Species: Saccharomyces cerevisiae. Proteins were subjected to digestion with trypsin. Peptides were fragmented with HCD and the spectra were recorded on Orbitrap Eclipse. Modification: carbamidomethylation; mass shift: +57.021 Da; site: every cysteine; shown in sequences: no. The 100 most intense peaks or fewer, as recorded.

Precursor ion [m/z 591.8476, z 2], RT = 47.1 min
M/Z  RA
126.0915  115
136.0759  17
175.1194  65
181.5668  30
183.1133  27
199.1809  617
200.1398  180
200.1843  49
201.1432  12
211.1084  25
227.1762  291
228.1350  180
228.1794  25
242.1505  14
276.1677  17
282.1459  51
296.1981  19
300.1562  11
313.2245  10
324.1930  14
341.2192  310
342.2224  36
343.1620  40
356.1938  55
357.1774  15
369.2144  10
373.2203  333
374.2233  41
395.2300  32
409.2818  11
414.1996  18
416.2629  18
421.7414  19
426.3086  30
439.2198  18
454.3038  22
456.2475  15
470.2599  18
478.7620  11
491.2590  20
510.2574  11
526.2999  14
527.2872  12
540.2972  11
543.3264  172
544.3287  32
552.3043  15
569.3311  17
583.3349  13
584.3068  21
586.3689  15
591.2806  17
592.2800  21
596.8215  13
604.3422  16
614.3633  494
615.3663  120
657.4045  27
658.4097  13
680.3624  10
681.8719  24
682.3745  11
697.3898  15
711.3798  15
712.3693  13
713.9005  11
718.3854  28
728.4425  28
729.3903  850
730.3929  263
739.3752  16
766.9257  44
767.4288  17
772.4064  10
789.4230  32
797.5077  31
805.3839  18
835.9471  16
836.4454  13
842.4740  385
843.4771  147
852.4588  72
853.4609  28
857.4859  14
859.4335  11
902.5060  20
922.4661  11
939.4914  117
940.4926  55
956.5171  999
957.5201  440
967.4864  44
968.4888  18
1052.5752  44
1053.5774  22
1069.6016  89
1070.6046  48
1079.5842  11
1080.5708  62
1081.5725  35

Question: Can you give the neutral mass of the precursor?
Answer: The calculation (m/z − 1.00728) × 2 returns 1181.681 Da.

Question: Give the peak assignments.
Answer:
* 175.1194 = y1
* 276.1677 = y2
* 373.2203 = y3
* 543.3264 = y4
* 614.3633 = y5
* 729.3903 = y6
* 842.4740 = y7
* 421.7414 = y7(2+)
* 956.5171 = y8
* 478.7620 = y8(2+)
* 1069.6016 = y9
* 227.1762 = b2
* 341.2192 = b3
* 454.3038 = b4
* 569.3311 = b5
* 356.1938 = y3-NH3
* 526.2999 = y4-NH3
* 711.3798 = y6-H2O
* 712.3693 = y6-NH3
* 939.4914 = y8-NH3
* 1052.5752 = y9-NH3
* 324.1930 = b3-NH3
* 552.3043 = b5-NH3
* 199.1809 = a2
* 313.2245 = a3
* 426.3086 = a4
* 583.3349 = parent-NH3(2+)
* 200.1398 = int(LN-CO)
* 228.1350 = int(LN)
* 242.1505 = int(AK(ac))
* 300.1562 = int(LDA)
* 343.1620 = int(NLD)
* 357.1774 = int(DAK(ac))
* 369.2144 = int(K(ac)PT)
* 414.1996 = int(NLDA)
* 456.2475 = int(LNLD)
* 470.2599 = int(LDAK(ac))
* 126.0915 = Imm-K(ac)-NH3
* 200.1843 = a2 isotope
* 201.1432 = int(LN-CO) isotope
* 228.1794 = b2 isotope
* 342.2224 = b3 isotope
* 374.2233 = y3 isotope
* 544.3287 = y4 isotope
* 615.3663 = y5 isotope
* 730.3929 = y6 isotope
* 843.4771 = y7 isotope
* 940.4926 = y8-NH3 isotope
* 957.5201 = y8 isotope
* 1053.5774 = y9-NH3 isotope
* 1070.6046 = y9 isotope

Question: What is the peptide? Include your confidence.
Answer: LLNLDAK(ac)PTR
Confidence in the match: confident, 99%

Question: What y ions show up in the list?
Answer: y1, y2, y3, y4, y5, y6, y7, y8 and y9.